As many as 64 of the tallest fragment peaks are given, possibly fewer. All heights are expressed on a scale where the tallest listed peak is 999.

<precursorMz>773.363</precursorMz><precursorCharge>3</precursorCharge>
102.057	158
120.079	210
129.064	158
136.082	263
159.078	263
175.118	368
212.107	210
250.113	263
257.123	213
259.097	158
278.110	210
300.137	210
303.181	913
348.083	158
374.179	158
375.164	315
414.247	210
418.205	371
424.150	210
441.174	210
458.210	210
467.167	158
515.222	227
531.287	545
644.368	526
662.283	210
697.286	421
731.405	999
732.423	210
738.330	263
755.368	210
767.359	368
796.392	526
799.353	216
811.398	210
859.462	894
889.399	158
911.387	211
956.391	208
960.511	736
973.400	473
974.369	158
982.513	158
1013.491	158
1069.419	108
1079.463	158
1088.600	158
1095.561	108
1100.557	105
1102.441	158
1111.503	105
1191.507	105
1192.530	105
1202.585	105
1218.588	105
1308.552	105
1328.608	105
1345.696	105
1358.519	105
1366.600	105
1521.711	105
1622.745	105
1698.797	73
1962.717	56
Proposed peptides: {"NYYQQFEEQQTQSLIDQR": "99%"}
Share of listed intensity explained: 53%
Bond coverage: 13 of 17
Fragment ions: 120.079 [immonium F]; 175.118 [y(1)]; 257.123 [int QQ]; 278.110 [b(2)]; 303.181 [y(2)]; 418.205 [y(3)]; 424.150 [b(3)-NH3]; 441.174 [b(3)]; 531.287 [y(4)]; 644.368 [y(5)]; 697.286 [b(5)]; 731.405 [y(6)]; 767.359 [precursor-H2O^3+]; 811.398 [y(13)^2+]; 859.462 [y(7)]; 956.391 [b(7)-NH3]; 960.511 [y(8)]; 973.400 [b(7)]; 1102.441 [b(8)]; 1345.696 [y(11)]

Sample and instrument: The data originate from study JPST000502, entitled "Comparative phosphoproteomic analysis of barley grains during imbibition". Sample conditions: organism: Hordeum vulgare; strain: Golden Promise; material: embryo; extract: phosphopeptide enrichment (HAMMOC, titania). The proteins had been digested by trypsin. The peptides were measured on TripleTOF 5600.